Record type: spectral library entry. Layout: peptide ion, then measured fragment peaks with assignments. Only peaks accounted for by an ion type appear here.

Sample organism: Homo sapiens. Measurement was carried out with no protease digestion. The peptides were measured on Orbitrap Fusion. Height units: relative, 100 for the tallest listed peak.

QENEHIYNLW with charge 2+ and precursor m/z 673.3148
110.07	17	H immonium
136.08	25	Y immonium
159.09	37	W immonium
205.10	52	y1
278.11	15	internal YN
310.63	18	b5-H2O^2
318.18	19	y2
367.17	11	b6-H2O^2
381.15	13	internal NEH
391.20	10	internal IYN
448.70	11	b7-H2O^2
483.18	13	b4-H2O
494.24	11	internal NEHI
505.72	46	b8-H2O^2
506.21	10	b8-NH3^2
620.24	59	b5-H2O
621.23	100	b5-NH3
638.25	41	b5
723.34	15	a6
733.33	29	b6-H2O
734.31	75	b6-NH3
751.34	37	b6
896.39	13	b7-H2O
897.38	42	b7-NH3
914.40	22	b7
1010.44	30	b8-H2O
1011.42	80	b8-NH3
1028.44	32	b8
1124.50	22	b9-NH3
1141.52	10	b9
Posterior probability: 0.99

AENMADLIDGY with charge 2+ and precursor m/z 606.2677
136.08	71	Y immonium
173.09	6	a2
182.08	100	y1
201.09	11	b2
201.12	9	internal DL-CO
229.12	21	internal DL
239.10	48	y2
246.09	10	internal NM
300.16	13	internal ADL
315.13	53	b3
318.11	9	internal MAD
336.12	9	y3-H2O
342.20	6	internal DLI
354.13	9	y3
432.15	24	internal NMAD
446.17	11	b4
615.21	7	b6-NH3
632.24	10	b6
728.30	8	b7-NH3
745.32	10	b7
Posterior probability: 0.99

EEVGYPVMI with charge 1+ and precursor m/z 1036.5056
231.10	6	a2
259.09	39	b2
263.14	100	y2
318.15	14	internal GYP
328.17	66	internal PVM
362.21	8	y3
397.17	33	b4-H2O
415.18	17	b4
417.22	6	internal VGYP
459.26	78	y4
550.25	8	a5
578.25	8	b5
Posterior probability: 0.99